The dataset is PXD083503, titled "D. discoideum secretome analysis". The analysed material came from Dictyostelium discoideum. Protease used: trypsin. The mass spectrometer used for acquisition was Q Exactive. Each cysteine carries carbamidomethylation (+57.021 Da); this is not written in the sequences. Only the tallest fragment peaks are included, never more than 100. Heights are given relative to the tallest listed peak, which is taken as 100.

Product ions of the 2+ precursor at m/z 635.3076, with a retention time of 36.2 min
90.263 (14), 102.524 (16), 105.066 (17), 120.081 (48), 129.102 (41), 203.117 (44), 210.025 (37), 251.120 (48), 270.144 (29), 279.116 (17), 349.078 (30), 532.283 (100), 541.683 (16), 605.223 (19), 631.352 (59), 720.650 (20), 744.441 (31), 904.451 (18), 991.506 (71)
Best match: FMSCLVGSNVR, 0.99
Monoisotopic mass: 1268.6006 Da
Precursor mass error: +0.1 ppm
Bonds covered: 5 of 10
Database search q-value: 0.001
Species: Dictyostelium discoideum
Observed mass: 1268.601 Da
Order not shown by the fragments: F1-M2, G7-R11
Fragment ions:
y5 532.283
y9 991.506
y6 631.352
a2 251.120
Imm-F 120.081
y7 744.441
y8 904.451
b2 279.116